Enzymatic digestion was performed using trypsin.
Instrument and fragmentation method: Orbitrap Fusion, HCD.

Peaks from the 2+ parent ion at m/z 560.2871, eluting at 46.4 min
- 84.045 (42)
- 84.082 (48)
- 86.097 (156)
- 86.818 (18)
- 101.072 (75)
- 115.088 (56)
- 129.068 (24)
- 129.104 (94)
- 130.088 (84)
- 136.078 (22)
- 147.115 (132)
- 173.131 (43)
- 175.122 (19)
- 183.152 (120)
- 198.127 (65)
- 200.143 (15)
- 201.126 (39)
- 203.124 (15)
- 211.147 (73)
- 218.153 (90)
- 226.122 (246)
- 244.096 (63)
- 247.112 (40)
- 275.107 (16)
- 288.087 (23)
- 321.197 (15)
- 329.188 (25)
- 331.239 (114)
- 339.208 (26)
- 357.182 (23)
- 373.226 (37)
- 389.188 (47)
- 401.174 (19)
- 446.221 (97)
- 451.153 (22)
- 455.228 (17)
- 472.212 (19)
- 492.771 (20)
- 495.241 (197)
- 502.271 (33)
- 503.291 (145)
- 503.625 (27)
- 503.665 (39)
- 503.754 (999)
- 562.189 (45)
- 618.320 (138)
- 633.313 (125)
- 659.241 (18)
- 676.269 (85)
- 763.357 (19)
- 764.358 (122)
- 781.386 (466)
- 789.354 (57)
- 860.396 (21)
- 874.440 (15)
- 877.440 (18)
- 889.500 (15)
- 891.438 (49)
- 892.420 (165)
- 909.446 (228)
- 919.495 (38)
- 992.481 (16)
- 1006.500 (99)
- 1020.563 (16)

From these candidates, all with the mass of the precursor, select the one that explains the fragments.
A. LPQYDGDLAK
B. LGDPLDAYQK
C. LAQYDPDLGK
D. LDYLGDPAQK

Option: A; peptide: LPQYDGDLAK. Counting the matched b and y ions gives 14 for A, 3 for B, 3 for C and 3 for D.

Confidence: 99%
Explained peaks: 147.115 (y1); 218.153 (y2); 331.239 (y3); 503.291 (y5); 618.320 (y6); 781.386 (y7); 909.446 (y8); 455.228 (y8++); 1006.500 (y9); 503.754 (y9++); 211.147 (b2); 339.208 (b3); 502.271 (b4); 789.354 (b7); 129.104 (y1-H2O); 130.088 (y1-NH3); 200.143 (y2-H2O); 201.126 (y2-NH3); 764.358 (y7-NH3); 891.438 (y8-H2O); 892.420 (y8-NH3); 446.221 (y8-H2O++); 495.241 (y9-NH3++); 321.197 (b3-H2O); 183.152 (a2); 198.127 (internal PQ-CO); 226.122 (internal PQ); 288.087 (internal DGD); 357.182 (internal GDLA); 389.188 (internal PQY); 401.174 (internal DGDL); 451.153 (internal YDGD); 676.269 (internal PQYDGD); 84.045 (immonium Q-NH3); 84.082 (immonium K-NH3); 86.097 (immonium L/I); 101.072 (immonium Q); 136.078 (immonium Y)